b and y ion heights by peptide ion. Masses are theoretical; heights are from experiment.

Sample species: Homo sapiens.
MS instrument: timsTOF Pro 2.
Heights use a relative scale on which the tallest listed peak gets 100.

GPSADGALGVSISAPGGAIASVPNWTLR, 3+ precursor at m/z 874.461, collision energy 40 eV
[389.2507, 15.28](y(3)) [393.7165, 100.00](y(6)²⁺) [428.1776, 21.53](b(5)) [669.3203, 18.75](b(8)) [689.3729, 15.28](y(5)) [786.4257, 86.13](y(6)) [825.4101, 24.30](b(10)) [972.5261, 36.11](y(8)) [1025.5262, 20.84](b(12)) [1043.5632, 30.57](y(9))
[1156.6473, 13.89](y(10)) [1183.5953, 25.00](b(14)) [1280.6481, 45.83](b(15)) [1438.7802, 40.28](y(14)) [1465.7281, 22.22](b(18))

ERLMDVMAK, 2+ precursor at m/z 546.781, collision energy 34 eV
[286.1510, 51.71](b(2)) [448.2588, 42.14](y(4)) [645.3025, 100.00](b(5)) [744.3709, 41.58](b(6)) [875.4114, 26.42](b(7)) [946.4485, 21.91](b(8))

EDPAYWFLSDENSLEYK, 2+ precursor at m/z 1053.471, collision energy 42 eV
[310.1761, 100.00](y(2)) [342.1296, 62.50](b(3)) [413.1667, 72.31](b(4)) [439.2187, 96.44](y(3)) [576.2300, 73.19](b(5)) [639.3348, 41.97](y(5)) [762.3093, 22.33](b(6)) [882.4203, 66.94](y(7)) [909.3777, 53.56](b(7)) [997.4473, 21.42](y(8))
[1022.4618, 25.00](b(8)) [1084.4794, 72.31](y(9)) [1109.4939, 27.69](b(9)) [1197.5634, 58.94](y(10)) [1344.6318, 56.25](y(11))

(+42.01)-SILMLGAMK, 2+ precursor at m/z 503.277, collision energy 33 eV
[243.1339, 100.00](b(2)) [356.2180, 83.54](b(3)) [406.2119, 50.59](y(4)) [487.2585, 83.54](b(4)) [519.2960, 72.95](y(5)) [650.3364, 42.36](y(6)) [763.4205, 76.46](y(7))

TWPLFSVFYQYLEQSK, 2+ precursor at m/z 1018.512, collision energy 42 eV
[362.2034, 100.00](y(3)) [604.3301, 32.76](y(5)) [645.3395, 42.24](b(5)) [767.3934, 43.97](y(6)) [831.4399, 25.85](b(7)) [1058.5153, 25.85](y(8)) [1205.5837, 49.15](y(9))

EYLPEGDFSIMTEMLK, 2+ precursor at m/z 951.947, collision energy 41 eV
[293.1132, 73.39](b(2)) [391.2374, 81.64](y(3)) [406.1973, 100.00](b(3)) [503.2500, 55.03](b(4)) [520.2800, 53.22](y(4)) [621.3276, 47.71](y(5)) [632.2926, 51.37](b(5)) [752.3681, 43.12](y(6)) [865.4521, 38.53](y(7)) [952.4842, 50.44](y(8))
[1038.4415, 57.81](b(9)) [1099.5526, 19.26](y(9)) [1271.6011, 77.98](y(11)) [1497.6964, 28.44](y(13))

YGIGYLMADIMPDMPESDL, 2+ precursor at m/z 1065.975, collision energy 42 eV
[334.1609, 43.75](y(3)) [560.2562, 100.00](y(5)) [691.2967, 63.77](y(6)) [903.3764, 66.26](y(8)) [1034.4169, 58.74](y(9)) [1097.5336, 64.99](b(10)) [1228.5741, 46.24](b(11)) [1262.5280, 38.75](y(11)) [1333.5651, 58.74](y(12)) [1571.6942, 51.27](b(14))

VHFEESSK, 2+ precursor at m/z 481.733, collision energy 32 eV
[237.1346, 57.03](b(2)) [321.1768, 71.92](y(3)) [450.2195, 44.73](y(4)) [513.2456, 40.36](b(4)) [579.2620, 100.00](y(5)) [726.3304, 99.12](y(6))

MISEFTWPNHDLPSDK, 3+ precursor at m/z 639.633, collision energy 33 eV
[332.1638, 92.87](b(3)) [446.2245, 61.62](y(4)) [463.2223, 86.62](y(8)²⁺) [728.8464, 63.38](y(12)²⁺) [793.3677, 100.00](y(13)²⁺) [811.3945, 19.64](y(7)) [828.3798, 41.06](b(14)²⁺) [836.8837, 70.56](y(14)²⁺) [925.4374, 8.04](y(8)) [1022.4902, 53.56](y(9))
[1309.6172, 28.56](y(11))

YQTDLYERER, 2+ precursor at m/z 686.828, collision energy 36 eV
[393.1768, 100.00](b(3)) [460.2627, 81.93](y(3)) [508.2038, 84.72](b(4)) [752.3686, 76.37](y(5)) [865.4526, 34.72](y(6)) [1081.5272, 95.85](y(8))

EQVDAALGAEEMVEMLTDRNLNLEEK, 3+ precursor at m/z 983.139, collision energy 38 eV
[258.1085, 63.09](b(2)) [357.1768, 28.83](b(3)) [543.2409, 62.16](b(5)) [614.2780, 62.16](b(6)) [727.3621, 52.25](b(7)) [738.3798, 58.54](y(12)²⁺) [784.3835, 45.95](b(8)) [852.4352, 81.98](y(14)²⁺) [917.9555, 63.09](y(15)²⁺) [984.4633, 76.56](b(10))
[1046.9980, 85.60](y(17)²⁺) [1082.5166, 74.76](y(18)²⁺) [1111.0273, 100.00](y(19)²⁺) [1158.5459, 27.03](b(21)²⁺) [1167.5695, 73.88](y(20)²⁺) [1203.0880, 81.98](y(21)²⁺) [1238.6066, 72.95](y(22)²⁺) [1296.1200, 45.04](y(23)²⁺) [1345.6542, 83.79](y(24)²⁺)

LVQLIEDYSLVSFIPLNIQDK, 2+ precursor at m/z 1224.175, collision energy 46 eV
[341.2183, 20.95](b(3)) [390.1983, 99.02](y(3)) [454.3024, 20.95](b(4)) [503.2824, 84.77](y(4)) [567.3865, 85.69](b(5)) [617.3253, 56.20](y(5)) [696.4291, 9.52](b(6)) [730.4094, 76.17](y(6)) [811.4560, 52.39](b(7)) [827.4622, 82.86](y(7))
[940.5462, 40.94](y(8)) [974.5193, 67.63](b(8)) [1061.5514, 29.52](b(9)) [1087.6146, 68.55](y(9)) [1174.6354, 54.30](b(10)) [1174.6466, 100.00](y(10)) [1273.7039, 54.30](b(11)) [1273.7151, 27.61](y(11)) [1360.7358, 51.42](b(12)) [1386.7991, 57.13](y(12))
[1473.8312, 87.60](y(13))

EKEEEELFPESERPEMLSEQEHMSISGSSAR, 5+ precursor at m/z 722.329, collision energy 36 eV
[258.1448, 53.86](b(2)) [333.1881, 57.28](y(3)) [420.2201, 41.87](y(4)) [477.2416, 41.87](y(5)) [516.2300, 87.16](b(4)) [516.7482, 88.87](y(10)²⁺) [564.2736, 52.98](y(6)) [581.2695, 90.58](y(11)²⁺) [645.2726, 17.94](b(5)) [645.2988, 75.20](y(12)²⁺)
[674.3011, 51.27](b(11)²⁺) [677.3577, 26.49](y(7)) [753.3361, 41.87](y(14)²⁺) [764.3897, 58.11](y(8)) [774.3152, 100.00](b(6)) [809.8781, 47.00](y(15)²⁺) [887.3993, 54.69](b(7)) [895.4302, 57.28](y(9)) [988.4460, 53.86](y(18)²⁺) [995.4409, 26.49](b(16)²⁺)
[1032.4891, 60.69](y(10)) [1034.4677, 23.93](b(8)) [1161.5317, 27.34](y(11))